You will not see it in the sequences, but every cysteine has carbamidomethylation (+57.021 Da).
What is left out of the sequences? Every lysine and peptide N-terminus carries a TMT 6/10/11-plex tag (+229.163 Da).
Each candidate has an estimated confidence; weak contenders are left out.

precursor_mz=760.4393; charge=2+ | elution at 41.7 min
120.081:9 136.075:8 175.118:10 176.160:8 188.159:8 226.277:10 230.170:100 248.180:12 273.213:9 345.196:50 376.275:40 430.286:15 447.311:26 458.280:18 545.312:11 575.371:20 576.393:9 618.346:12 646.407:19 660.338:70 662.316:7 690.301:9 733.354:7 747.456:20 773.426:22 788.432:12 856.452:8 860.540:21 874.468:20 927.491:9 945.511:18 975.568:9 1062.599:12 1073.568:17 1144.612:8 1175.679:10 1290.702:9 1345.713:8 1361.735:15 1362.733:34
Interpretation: DLSDLTAQAK
Assignment confidence: 99%
Modifications: only the fixed ones | Molecular formula: C60[13C]8H116N14[15N]2O22 | Theoretical neutral mass: 1518.8659 Da | Matched intensity: 74% | Cleavages seen: 9 of 9 | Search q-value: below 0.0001 | Taxon: Homo sapiens | Neutral mass: 1518.864 Da | Residues the ladder does not order: none
What each peak is: 230.170 is tag ion | 345.196 is b1+ | 376.275 is y1+ | 430.286 is a2+ | 447.311 is y2+ | 458.280 is b2+ | 545.312 is b3+ | 575.371 is y3+ | 646.407 is y4+ | 660.338 is b4+ | 747.456 is y5+ | 773.426 is b5+ | 856.452 is b6-H2O+ | 860.540 is y6+ | 874.468 is b6+ | 927.491 is b7-H2O+ | 945.511 is b7+ | 975.568 is y7+ | 1062.599 is y8+ | 1073.568 is b8+ | 1144.612 is b9+ | 1175.679 is y9+

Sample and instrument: The sample derives from Homo sapiens. Recorded for this sample: strain: SaOS-2; material: osteosarcoma cells; tmt mix: MST4 overexpression and empty vector control, three replicates each. The enzyme used for digestion was trypsin. Precursors were fragmented using HCD; instrument: Orbitrap Fusion.